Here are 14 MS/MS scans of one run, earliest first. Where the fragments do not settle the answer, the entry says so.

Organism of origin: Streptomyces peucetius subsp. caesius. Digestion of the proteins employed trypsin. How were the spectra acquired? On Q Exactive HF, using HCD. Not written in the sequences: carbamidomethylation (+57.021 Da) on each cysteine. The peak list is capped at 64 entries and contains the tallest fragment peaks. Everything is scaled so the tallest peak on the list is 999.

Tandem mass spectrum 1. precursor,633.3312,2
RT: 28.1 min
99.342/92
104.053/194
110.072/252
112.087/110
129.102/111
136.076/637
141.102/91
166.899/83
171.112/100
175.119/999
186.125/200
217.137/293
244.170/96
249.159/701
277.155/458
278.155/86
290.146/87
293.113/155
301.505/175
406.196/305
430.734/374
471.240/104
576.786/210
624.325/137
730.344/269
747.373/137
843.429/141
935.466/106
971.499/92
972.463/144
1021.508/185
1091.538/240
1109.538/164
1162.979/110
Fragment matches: 175.119 is y1 +R; 290.146 is y2 +D; 747.373 is y6; 430.734 is y7++ +I; 576.786 is y9++ +YE; 277.155 is b2 +LY; 406.196 is b3 +E; 1091.538 is b9; 730.344 is y6-NH3; 843.429 is y7-NH3; 971.499 is y8-H2O; 249.159 is a2; 624.325 is precursor-H2O++; 293.113 is internal-YE; 112.087 is imm R-NH3; 136.076 is imm Y
Shortlist:
1. LYEITAERDR (very likely)
Modifications: none | From protein: Aminoacyltransferase (OGH68_18515, A0ABY6I980) | Measured neutral mass: 1264.648 Da

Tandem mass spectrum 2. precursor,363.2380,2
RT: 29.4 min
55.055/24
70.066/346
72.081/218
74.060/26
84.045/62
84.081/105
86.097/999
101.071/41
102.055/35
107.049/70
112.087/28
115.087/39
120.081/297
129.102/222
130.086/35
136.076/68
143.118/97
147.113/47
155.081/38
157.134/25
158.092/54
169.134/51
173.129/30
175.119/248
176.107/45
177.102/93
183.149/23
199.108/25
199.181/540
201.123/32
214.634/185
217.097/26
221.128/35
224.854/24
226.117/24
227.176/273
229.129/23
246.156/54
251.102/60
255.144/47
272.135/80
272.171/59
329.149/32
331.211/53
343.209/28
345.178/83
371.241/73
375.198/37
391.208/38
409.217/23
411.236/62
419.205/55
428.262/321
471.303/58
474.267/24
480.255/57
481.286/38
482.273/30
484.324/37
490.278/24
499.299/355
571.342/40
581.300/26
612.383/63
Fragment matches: 175.119 is y1 +R; 331.211 is y3 +GV; 428.262 is y4 +P; 214.634 is y4++; 499.299 is y5 +A; 612.383 is y6 +L; 227.176 is b2 +LL; 158.092 is y1-NH3; 411.236 is y4-NH3; 482.273 is y5-NH3; 199.181 is a2; 155.081 is internal-PG; 226.117 is internal-APG; 70.066 is imm P; 72.081 is imm V; 86.097 is imm L/I; 112.087 is imm R-NH3
Shortlist:
1. LLAPGVR (very likely)
Modifications: none | Measured neutral mass: 724.461 Da

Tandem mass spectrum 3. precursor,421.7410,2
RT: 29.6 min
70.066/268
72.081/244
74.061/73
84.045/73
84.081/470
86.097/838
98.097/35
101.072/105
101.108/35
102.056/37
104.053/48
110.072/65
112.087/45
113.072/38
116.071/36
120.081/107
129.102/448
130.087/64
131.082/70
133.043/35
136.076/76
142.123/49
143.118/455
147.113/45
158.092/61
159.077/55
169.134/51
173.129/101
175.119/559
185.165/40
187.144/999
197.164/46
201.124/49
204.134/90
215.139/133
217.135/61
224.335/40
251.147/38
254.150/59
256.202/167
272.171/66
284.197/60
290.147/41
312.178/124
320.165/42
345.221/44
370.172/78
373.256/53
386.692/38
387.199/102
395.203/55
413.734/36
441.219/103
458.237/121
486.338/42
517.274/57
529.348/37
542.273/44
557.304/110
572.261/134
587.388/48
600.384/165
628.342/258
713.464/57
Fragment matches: 175.119 is y1 +R; 290.147 is y2 +D; 387.199 is y3 +P; 557.304 is y5 +GI; 628.342 is y6 +A; 215.139 is b2 +TI; 158.092 is y1-NH3; 370.172 is y3-NH3; 74.061 is a1; 187.144 is a2; 70.066 is imm P; 86.097 is imm L/I; 112.087 is imm R-NH3
Shortlist:
1. TIAGIPDR (likely)
Measured neutral mass: 841.467 Da

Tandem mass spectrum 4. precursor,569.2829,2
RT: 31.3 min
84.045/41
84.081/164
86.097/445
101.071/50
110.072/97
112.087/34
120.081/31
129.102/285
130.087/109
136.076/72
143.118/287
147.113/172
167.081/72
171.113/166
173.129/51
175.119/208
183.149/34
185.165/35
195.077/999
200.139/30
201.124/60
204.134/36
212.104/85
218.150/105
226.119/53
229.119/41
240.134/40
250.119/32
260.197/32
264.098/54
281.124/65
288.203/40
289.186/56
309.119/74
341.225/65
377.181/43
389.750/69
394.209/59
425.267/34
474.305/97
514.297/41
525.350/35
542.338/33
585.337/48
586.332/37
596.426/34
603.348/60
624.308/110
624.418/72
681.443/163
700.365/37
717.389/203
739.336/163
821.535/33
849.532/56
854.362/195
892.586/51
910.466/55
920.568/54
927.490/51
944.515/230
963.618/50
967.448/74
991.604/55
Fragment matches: no ion series assigned
Shortlist: no reliable match
Measured neutral mass: 1136.551 Da

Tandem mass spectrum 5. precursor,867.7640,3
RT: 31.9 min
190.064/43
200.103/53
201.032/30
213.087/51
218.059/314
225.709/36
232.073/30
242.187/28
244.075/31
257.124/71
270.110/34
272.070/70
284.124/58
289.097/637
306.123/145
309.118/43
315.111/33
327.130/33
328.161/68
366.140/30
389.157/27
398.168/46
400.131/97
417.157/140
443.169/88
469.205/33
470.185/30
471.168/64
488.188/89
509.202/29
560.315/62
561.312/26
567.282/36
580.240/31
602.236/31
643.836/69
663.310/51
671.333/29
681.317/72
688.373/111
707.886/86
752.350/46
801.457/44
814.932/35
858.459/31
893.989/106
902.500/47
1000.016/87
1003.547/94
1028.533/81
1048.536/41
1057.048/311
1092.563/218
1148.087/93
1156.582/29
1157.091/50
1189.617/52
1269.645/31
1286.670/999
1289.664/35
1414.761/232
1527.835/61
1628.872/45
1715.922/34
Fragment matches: no ion series assigned
Shortlist: not identified
Measured neutral mass: 2600.270 Da

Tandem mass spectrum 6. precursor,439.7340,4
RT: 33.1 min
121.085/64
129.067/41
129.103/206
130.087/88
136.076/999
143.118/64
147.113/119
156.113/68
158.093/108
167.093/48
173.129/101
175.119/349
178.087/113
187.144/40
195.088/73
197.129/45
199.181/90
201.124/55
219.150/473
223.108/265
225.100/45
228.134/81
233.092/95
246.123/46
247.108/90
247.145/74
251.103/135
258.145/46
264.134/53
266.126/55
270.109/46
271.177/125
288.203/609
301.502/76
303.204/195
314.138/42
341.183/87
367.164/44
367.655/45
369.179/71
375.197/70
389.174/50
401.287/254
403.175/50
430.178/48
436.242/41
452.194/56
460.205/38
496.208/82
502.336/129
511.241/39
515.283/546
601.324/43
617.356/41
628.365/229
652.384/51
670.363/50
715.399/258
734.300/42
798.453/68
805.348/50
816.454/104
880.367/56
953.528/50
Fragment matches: no ion series assigned
Shortlist: not identified
Measured neutral mass: 1754.907 Da

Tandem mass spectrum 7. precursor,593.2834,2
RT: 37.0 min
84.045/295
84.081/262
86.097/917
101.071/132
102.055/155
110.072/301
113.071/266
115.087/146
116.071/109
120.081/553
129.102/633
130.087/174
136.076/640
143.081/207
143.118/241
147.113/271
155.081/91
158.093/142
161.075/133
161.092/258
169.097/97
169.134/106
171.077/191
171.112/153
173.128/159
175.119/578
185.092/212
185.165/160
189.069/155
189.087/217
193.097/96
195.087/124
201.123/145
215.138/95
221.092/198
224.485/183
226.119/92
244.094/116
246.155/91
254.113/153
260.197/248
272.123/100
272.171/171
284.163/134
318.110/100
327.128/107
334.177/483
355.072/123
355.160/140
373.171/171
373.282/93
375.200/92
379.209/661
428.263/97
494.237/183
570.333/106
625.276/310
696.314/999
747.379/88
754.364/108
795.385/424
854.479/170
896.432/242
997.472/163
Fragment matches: 175.119 is y1 +R; 379.209 is y3 +FG; 494.237 is y4 +D; 625.276 is y5 +M; 696.314 is y6 +A; 795.385 is y7 +V; 896.432 is y8 +T; 997.472 is y9 +T; 189.087 is b2 +TS; 158.093 is y1-NH3; 171.077 is b2-H2O; 272.123 is b3-H2O; 373.171 is b4-H2O; 161.092 is a2; 318.110 is internal-AMD; 120.081 is imm F
Shortlist:
1. TSTTVAMDFGR (very likely)
2. STTTVAMDFGR (long shot)
Different peptides fit this precursor.
Modifications: none | From protein: ATP/GTP-binding protein (OGH68_12055, A0ABY6I8G7) | Measured neutral mass: 1184.552 Da

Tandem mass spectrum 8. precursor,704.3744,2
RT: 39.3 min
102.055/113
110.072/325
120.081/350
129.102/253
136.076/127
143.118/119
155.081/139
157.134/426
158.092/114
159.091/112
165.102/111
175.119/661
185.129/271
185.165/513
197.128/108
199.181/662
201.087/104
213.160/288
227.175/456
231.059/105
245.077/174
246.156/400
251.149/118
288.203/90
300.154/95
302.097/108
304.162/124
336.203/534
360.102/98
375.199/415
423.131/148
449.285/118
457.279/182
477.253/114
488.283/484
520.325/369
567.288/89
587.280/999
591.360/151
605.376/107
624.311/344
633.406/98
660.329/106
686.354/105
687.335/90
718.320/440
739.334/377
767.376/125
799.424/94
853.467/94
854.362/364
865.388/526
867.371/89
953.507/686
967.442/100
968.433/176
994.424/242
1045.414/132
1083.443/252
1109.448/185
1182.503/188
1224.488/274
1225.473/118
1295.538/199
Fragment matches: no ion series assigned
Shortlist: not identified
Measured neutral mass: 1406.734 Da

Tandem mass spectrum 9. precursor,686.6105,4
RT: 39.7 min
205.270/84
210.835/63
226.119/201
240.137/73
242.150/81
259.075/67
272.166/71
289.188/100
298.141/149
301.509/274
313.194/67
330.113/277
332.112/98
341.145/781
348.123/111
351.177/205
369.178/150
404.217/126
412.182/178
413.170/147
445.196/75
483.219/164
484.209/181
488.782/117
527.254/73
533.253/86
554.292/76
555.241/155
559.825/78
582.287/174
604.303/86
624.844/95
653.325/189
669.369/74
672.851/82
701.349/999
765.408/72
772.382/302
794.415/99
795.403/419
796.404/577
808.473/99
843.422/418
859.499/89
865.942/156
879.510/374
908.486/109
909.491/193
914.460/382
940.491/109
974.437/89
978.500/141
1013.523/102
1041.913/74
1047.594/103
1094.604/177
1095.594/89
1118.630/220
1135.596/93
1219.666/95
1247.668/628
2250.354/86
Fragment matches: no ion series assigned
Shortlist: unidentified
Measured neutral mass: 2742.413 Da

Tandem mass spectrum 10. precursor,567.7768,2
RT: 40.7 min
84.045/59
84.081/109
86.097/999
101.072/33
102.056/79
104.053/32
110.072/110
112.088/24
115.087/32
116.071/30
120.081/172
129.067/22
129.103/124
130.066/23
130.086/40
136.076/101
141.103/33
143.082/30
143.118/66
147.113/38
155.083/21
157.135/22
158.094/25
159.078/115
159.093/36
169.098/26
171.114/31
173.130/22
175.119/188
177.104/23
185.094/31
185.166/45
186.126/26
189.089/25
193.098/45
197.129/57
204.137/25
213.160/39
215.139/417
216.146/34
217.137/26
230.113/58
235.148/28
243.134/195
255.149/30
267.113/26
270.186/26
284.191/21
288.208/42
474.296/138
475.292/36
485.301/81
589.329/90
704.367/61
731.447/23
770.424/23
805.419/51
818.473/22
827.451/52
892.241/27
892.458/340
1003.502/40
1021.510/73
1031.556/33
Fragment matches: no ion series assigned
Shortlist: no reliable match
Measured neutral mass: 1133.539 Da

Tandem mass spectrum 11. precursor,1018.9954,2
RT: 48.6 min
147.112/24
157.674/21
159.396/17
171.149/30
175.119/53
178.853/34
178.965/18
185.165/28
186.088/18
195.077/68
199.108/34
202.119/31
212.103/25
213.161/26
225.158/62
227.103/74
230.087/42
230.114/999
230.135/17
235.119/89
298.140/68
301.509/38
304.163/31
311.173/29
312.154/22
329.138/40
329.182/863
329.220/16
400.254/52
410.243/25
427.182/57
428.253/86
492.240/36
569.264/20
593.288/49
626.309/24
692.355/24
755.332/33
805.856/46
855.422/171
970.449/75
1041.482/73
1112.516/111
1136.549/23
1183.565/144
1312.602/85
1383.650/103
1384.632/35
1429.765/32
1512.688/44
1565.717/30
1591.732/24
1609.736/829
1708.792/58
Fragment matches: no ion series assigned
Shortlist: unidentified
Measured neutral mass: 2035.976 Da

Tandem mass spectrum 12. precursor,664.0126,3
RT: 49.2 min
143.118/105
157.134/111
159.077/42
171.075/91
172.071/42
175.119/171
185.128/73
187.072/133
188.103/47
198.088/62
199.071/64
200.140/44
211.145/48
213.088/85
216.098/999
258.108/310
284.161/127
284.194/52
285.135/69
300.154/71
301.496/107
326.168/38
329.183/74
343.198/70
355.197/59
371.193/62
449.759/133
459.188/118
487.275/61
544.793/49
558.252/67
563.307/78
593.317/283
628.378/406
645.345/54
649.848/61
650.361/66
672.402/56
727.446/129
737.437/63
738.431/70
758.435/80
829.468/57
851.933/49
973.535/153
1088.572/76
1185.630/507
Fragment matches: no ion series assigned
Shortlist: no reliable match
Measured neutral mass: 1989.016 Da

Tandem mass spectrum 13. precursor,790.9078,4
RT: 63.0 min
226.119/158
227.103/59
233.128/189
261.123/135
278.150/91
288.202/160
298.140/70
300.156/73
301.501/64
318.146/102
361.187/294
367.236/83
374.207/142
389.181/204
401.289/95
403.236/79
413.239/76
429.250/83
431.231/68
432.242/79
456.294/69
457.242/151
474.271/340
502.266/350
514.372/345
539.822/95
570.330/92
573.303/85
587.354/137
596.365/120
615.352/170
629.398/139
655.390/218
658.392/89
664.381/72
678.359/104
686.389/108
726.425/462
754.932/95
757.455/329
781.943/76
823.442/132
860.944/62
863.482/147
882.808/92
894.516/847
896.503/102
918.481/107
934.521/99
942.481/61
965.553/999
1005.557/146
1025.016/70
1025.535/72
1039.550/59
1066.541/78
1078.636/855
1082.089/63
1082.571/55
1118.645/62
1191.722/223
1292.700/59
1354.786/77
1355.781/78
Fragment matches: no ion series assigned
Shortlist: no peptide assigned
Measured neutral mass: 3159.602 Da

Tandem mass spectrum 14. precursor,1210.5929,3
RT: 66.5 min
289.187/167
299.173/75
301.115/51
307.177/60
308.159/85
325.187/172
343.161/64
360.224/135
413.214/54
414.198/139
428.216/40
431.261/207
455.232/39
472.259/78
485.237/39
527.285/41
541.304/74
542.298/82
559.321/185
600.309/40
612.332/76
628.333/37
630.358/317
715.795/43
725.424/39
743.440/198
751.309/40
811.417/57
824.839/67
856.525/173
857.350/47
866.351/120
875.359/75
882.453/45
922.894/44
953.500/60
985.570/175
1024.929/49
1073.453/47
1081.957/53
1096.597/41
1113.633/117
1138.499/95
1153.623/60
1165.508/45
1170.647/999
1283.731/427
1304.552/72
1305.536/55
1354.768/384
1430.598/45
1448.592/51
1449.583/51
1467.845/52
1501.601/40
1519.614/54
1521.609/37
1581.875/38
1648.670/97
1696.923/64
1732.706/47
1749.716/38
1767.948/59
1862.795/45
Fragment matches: no ion series assigned
Shortlist: no reliable match
Measured neutral mass: 3628.757 Da